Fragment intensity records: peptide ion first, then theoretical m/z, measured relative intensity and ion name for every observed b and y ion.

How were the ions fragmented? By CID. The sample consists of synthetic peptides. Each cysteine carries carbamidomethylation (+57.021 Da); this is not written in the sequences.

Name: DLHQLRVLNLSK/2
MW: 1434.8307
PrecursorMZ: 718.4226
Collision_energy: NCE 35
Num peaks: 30
229.118 1 b2
234.145 9 y2
347.229 7 y3
366.177 11 b3
382.214 2 b6++
415.266 1 y7++
431.748 6 b7++
461.272 14 y4
488.290 10 b8++
494.236 9 b4
535.838 4 y9++
545.312 45 b9++
574.356 7 y5
601.854 39 b10++
604.367 45 y10++
607.320 7 b5
645.370 29 b11++
660.909 100 y11++
673.424 7 y6
763.421 9 b6
829.525 12 y7
862.489 8 b7
942.609 16 y8
975.573 29 b8
1070.668 15 y9
1089.616 15 b9
1202.700 24 b10
1207.727 1 y10
1289.732 8 b11
1320.811 1 y11

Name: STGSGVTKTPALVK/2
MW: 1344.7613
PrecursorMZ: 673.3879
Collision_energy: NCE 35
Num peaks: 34
189.087 1 b2
246.108 12 b3
246.181 12 y2
333.140 3 b4
359.265 5 y3
378.753 1 y7++
390.162 4 b5
410.214 1 b9++
429.276 3 y8++
430.302 2 y4
478.811 3 y9++
489.230 9 b6
494.259 3 b11++
507.321 16 y10++
527.355 43 y5
550.801 26 b12++
550.837 26 y11++
579.348 81 y12++
590.278 6 b7
600.335 5 b13++
628.403 46 y6
629.872 27 y13++
718.373 8 b8
756.498 31 y7
819.421 26 b9
857.545 100 y8
916.473 2 b10
956.614 14 y9
987.511 13 b11
1013.635 17 y10
1100.595 36 b12
1100.667 36 y11
1157.689 9 y12
1199.663 35 b13

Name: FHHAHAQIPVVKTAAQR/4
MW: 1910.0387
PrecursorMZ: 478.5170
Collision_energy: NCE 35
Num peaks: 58
143.071 1 b2++
165.082 1 b4+++
175.119 1 y1
223.130 1 y4++
225.470 1 y6+++
234.447 1 b6+++
247.119 1 b4++
273.653 4 y5++
285.135 31 b2
291.515 1 y8+++
303.178 3 y2
315.648 4 b5++
323.866 3 y9+++
337.701 6 y6++
347.179 1 b9+++
351.167 4 b6++
361.561 1 y10+++
374.215 12 y3
387.235 3 y7++
404.247 2 y11+++
415.196 11 b7++
422.194 5 b3
427.926 4 y12+++
445.252 17 y4
455.923 2 b12+++
471.738 11 b8++
473.612 1 y13+++
485.296 9 y9++
489.605 2 b13+++
493.231 1 b4
497.291 10 y14+++
513.284 2 b14+++
520.265 7 b9++
536.963 13 b15+++
541.838 7 y10++
542.978 100 y15+++
546.299 26 y5
569.799 20 b10++
588.664 10 y16+++
605.867 6 y11++
619.333 22 b11++
630.290 4 b5
641.385 11 y12++
674.394 6 y6
683.381 8 b12++
701.327 2 b6
709.915 3 y13++
745.434 1 y14++
769.423 1 b14++
773.463 2 y7
829.385 1 b7
872.531 1 y8
942.469 5 b8
969.584 1 y9
1039.522 1 b9
1082.668 1 y10
1138.590 1 b10
1237.659 1 b11

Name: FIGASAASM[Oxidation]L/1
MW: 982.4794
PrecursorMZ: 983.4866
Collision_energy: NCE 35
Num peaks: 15
279.137 2 y2
318.181 2 b3
366.169 20 y3
389.218 4 b4
437.206 19 y4
476.250 6 b5
508.244 32 y5
547.287 26 b6
595.276 50 y6
618.325 68 b7
666.313 12 y7
705.357 58 b8
723.334 100 y8
836.418 5 y9
852.392 78 b9

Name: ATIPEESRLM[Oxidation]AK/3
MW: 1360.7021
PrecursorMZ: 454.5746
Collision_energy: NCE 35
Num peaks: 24
147.113 1 y1
173.092 3 b2
183.096 1 y3++
218.150 1 y2
286.176 1 b3
317.689 1 y5++
361.205 2 y6++
365.185 1 y3
383.229 1 b4
425.726 1 y7++
442.727 1 b8++
478.269 1 y4
490.247 1 y8++
499.269 1 b9++
512.271 1 b5
538.774 100 y9++
572.787 1 b10++
595.316 27 y10++
608.306 1 b11++
641.314 1 b6
645.840 2 y11++
721.403 1 y6
850.445 1 y7
1076.541 1 y9

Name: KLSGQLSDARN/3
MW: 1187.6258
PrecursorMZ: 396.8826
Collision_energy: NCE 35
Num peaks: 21
121.597 1 b2++
145.085 1 y2++
165.113 1 b3++
180.603 1 y3++
193.624 1 b4++
357.711 1 b7++
360.199 34 y3
402.204 1 y7++
415.224 37 b8++
430.715 5 y8++
450.743 9 b9++
474.231 7 y9++
475.226 100 y4
514.298 69 b5
528.793 15 b10++
562.258 72 y5
627.382 36 b6
675.342 8 y6
714.414 4 b7
829.441 1 b8
860.422 1 y8

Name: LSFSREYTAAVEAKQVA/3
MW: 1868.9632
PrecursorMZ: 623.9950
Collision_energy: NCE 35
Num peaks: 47
189.123 1 y2
201.123 1 b2
258.661 1 y5++
296.166 1 b5++
317.182 1 y3
323.182 1 y6++
348.192 1 b3
372.716 1 y7++
408.235 4 y8++
435.224 1 b4
442.219 1 b7++
443.753 1 y9++
445.277 3 y4
492.743 1 b8++
494.277 1 y10++
516.314 6 y5
528.261 2 b9++
563.780 6 b10++
575.809 2 y11++
591.325 2 b5
613.314 8 b11++
640.330 1 y12++
645.357 8 y6
677.836 7 b12++
713.354 5 b13++
718.381 1 y13++
720.367 1 b6
744.425 4 y7
761.897 1 y14++
777.402 19 b14++
815.462 2 y8
835.431 2 y15++
841.431 100 b15++
878.947 1 y16++
883.431 1 b7
886.499 1 y9
890.965 43 b16++
984.479 1 b8
987.547 1 y10
1055.516 1 b9
1126.553 1 b10
1150.610 1 y11
1225.621 1 b11
1279.653 1 y12
1354.664 1 b12
1425.701 1 b13
1553.796 1 b14